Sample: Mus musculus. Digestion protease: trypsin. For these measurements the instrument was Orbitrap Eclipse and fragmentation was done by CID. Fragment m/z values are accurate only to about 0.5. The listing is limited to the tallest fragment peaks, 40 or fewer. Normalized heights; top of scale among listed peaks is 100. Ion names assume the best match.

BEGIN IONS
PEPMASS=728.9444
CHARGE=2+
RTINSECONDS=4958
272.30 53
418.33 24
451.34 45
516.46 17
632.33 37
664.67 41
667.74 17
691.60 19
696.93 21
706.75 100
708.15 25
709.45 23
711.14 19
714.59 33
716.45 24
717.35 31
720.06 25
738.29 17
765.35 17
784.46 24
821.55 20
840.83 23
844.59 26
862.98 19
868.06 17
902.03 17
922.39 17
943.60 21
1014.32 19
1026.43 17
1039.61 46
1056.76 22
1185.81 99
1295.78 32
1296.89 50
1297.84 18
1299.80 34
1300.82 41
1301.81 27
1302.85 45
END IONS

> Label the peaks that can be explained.
b(8)	1185.81
y(2)	272.30
y(9)	1039.61
b(5)	844.59
p-H2O++	720.06
b(1)	418.33
b(4)	716.45
b(7)	1056.76
b(6)	943.60

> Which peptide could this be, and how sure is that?
- [TMTpro]-LAQVQVLEPR (0.99)